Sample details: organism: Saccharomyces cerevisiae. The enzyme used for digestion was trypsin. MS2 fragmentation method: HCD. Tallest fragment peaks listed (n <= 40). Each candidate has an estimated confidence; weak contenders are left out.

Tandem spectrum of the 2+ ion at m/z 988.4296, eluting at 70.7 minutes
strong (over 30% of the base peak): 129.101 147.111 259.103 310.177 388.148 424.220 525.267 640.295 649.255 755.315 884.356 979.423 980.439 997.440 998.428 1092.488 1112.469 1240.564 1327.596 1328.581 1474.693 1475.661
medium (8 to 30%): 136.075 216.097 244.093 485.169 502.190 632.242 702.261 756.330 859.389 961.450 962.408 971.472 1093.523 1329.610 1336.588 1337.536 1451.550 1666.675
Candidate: SGNENFSKDIEDDTNYK
How sure: 99%
Competing matches: none
Modifications: none; Chemical formula: C82H122N22O35; Mass error: +0.2 ppm; Explained intensity: 79%; Bond coverage: 14 of 16; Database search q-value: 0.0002; Observed mass: 1974.845 Da; Order not fixed by the main ion series: S1-N3
Peaks accounted for:
129.101  y1-H2O
136.075  imm. Y
147.111  y1
216.097  TN internal
244.093  NE internal
259.103  b3
310.177  y2
388.148  b4
424.220  y3
485.169  b5-NH3
502.190  b5
525.267  y4
632.242  b6-NH3
640.295  y5
649.255  b6
755.315  y6
859.389  y14²⁺
884.356  y7
979.423  b9
980.439  y8-NH3
997.440  y8
1092.488  b10
1112.469  y9
1240.564  y10
1327.596  y11
1336.588  b12
1474.693  y12
1666.675  b15